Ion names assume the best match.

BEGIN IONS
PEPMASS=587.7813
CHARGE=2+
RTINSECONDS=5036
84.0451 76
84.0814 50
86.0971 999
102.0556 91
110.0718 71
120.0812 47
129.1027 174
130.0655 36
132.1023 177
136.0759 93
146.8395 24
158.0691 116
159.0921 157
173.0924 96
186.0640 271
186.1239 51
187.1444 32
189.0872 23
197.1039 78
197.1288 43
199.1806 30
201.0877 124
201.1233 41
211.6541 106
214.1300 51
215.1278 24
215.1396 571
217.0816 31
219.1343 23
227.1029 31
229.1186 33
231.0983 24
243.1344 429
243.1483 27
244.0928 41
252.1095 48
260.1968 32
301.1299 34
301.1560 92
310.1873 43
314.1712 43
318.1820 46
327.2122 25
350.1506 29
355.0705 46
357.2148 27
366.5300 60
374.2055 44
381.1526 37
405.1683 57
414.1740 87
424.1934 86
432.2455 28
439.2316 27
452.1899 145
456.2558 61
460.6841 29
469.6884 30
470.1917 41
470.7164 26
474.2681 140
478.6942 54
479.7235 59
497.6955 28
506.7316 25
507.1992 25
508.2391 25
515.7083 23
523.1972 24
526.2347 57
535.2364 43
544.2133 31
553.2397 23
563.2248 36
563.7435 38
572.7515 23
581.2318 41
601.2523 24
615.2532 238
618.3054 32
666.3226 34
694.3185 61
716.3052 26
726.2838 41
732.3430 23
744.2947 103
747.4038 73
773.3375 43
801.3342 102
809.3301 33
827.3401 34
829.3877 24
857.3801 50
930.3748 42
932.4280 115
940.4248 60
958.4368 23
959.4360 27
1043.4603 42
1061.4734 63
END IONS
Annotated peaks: 132.1023 [y1+ +L] | 318.1820 [y2+ +W] | 618.3054 [y4+ +HY] | 732.3430 [y5+ +N] | 932.4280 [y7+ +AE] | 1061.4734 [y8+ +E] | 243.1344 [b2+ +IE] | 314.1712 [b3+ +A] | 694.3185 [b6+ +ENH] | 857.3801 [b7+ +Y] | 1043.4603 [b8+ +W] | 215.1396 [a2+] | 666.3226 [a6+] | 829.3877 [a7+] | 381.1526 [internal-ENH] | 452.1899 [internal-AENH] | 544.2133 [internal-ENHY] | 601.2523 [internal-NHYW] | 84.0451 [immonium E-H2O] | 86.0971 [immonium L/I] | 102.0556 [immonium E] | 110.0718 [immonium H] | 136.0759 [immonium Y] | 159.0921 [immonium W]
Potential peptides:
1. IEAENHYWL (firm, 99%)
Modifications: none | Chemical formula: C55H75N13O16 | Calculated monoisotopic mass: 1173.5455 Da | Mass error: +2.2 ppm | Intensity explained: 46% | Cleavages seen: 8 of 8 | Source protein: Large ribosomal subunit protein mL63 (MRPL57, Q9BQC6)

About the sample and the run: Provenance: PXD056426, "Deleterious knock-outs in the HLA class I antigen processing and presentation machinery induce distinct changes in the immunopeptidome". The sample comes from Homo sapiens. The sample: strain: HAP1; material: cultured cells; extract: HLA class I immunopeptides (W6/32 immunoprecipitation). Data were acquired on peptides that had not been treated with a protease. Instrument: Q Exactive HF, HCD.